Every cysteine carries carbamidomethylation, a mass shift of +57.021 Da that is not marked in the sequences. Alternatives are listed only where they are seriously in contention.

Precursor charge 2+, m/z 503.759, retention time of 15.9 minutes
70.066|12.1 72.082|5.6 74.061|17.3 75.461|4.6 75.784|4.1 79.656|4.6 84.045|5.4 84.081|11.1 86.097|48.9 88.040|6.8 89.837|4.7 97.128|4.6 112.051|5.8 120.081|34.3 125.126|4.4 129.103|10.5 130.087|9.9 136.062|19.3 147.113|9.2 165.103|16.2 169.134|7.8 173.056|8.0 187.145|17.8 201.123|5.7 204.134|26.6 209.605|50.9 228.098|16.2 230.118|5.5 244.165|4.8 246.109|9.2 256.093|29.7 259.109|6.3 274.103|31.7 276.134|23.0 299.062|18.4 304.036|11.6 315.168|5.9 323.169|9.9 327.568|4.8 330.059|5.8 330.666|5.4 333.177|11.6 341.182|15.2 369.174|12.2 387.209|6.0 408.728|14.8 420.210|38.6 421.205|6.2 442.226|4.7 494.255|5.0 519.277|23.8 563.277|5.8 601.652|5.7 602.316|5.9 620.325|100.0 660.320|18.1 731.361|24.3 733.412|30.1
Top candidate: DGTITVSEGK
Match probability: 90%
Modifications: none
Molecular formula: C41H71N11O18
Explained intensity: 55%
Backbone bonds with an ion: 8 of 9
Protein's organism: Toxoplasma gondii
Observed mass: 1005.503 Da
Order taken from the database: D1-G2
What each peak is:
72.082 → Imm-V
74.061 → Imm-T
84.045 → Imm-E-H2O
84.081 → Imm-K-NH3
86.097 → Imm-L/I
88.040 → a1
129.103 → y1-H2O
130.087 → y1-NH3
147.113 → y1
173.056 → b2
201.123 → TV internal
204.134 → y2
246.109 → a3
256.093 → b3-H2O
274.103 → b3
315.168 → y3-H2O
333.177 → y3
369.174 → b4-H2O
408.728 → y8-H2O^2+
420.210 → y4
519.277 → y5
602.316 → y6-H2O
620.325 → y6
733.412 → y7

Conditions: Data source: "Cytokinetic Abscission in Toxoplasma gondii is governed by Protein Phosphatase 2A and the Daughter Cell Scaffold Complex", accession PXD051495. Taxon: Toxoplasma gondii. Proteins were subjected to digestion with trypsin. Recorded on Q Exactive HF.